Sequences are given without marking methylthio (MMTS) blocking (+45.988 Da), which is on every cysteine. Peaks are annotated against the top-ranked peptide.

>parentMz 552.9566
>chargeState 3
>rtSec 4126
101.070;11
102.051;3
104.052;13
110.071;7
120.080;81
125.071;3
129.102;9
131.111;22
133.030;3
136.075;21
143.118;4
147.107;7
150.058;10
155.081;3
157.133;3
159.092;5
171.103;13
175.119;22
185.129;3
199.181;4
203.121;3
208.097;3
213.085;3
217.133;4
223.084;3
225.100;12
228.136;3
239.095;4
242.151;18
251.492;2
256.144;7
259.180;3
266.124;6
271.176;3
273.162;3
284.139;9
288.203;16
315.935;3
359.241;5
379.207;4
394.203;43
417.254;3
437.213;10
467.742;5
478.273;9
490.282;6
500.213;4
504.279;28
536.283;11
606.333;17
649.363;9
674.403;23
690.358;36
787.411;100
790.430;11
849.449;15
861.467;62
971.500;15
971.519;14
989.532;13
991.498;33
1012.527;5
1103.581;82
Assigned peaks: y1 (175.12), y3 (437.21), y4 (536.28), y5 (649.36), y7 (849.45), b2 (266.12), b3 (379.21), b4 (478.27), b5 (606.33), Q immonium (101.07), M immonium (104.05), H immonium (110.07), F immonium (120.08)
Candidate: HQIVQMAAELVFDR
Estimated probability: 85%
Mods: none; Chemical formula: C73H117N21O21S; Precursor mass error: +1.6 ppm; Matched intensity: 23%; Bonds covered: 9 of 13; Neutral mass: 1655.848 Da; Residues the ladder does not order: H1-Q2, M6-A7, A8-E9, F12-D13

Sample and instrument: The sample originates from Acipenser baerii. Proteins were digested with trypsin. Source instrument: Orbitrap Exploris 480.